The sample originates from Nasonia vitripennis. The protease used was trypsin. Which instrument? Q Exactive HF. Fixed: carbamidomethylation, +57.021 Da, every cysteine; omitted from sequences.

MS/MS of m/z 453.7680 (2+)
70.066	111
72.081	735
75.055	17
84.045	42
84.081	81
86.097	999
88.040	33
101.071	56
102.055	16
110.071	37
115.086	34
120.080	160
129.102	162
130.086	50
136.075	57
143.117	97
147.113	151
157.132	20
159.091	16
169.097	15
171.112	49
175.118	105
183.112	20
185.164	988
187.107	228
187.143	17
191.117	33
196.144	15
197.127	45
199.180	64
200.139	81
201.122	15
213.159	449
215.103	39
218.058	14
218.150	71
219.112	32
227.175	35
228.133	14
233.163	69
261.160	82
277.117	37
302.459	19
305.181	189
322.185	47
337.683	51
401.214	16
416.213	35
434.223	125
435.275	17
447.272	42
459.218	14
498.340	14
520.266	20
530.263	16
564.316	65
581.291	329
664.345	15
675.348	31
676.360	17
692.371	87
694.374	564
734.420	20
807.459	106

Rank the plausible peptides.
VLLFESAK
Probability correct: 99%

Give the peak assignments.
  147.113 y1
  218.150 y2
  305.181 y3
  434.223 y4
  581.291 y5
  694.374 y6
  807.459 y7
  213.159 b2
  129.102 y1-H2O
  130.086 y1-NH3
  200.139 y2-H2O
  201.122 y2-NH3
  416.213 y4-H2O
  676.360 y6-H2O
  185.164 a2
  199.180 internal LL-CO
  227.175 internal LL
  233.163 internal LF-CO
  261.160 internal LF
  277.117 internal FE
  72.081 Imm-V
  84.045 Imm-E-H2O
  84.081 Imm-K-NH3
  86.097 Imm-L/I
  102.055 Imm-E
  120.080 Imm-F

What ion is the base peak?
m/z: 86.097 | Ion: Imm-L/I | Description: the immonium ion of leucine or isoleucine

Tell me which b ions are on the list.
b2.

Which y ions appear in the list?
y1, y2, y3, y4, y5, y6 and y7.

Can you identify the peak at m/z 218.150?
m/z 218.150 is identified as y2, representing the last 2 residues (AK), charge 1+.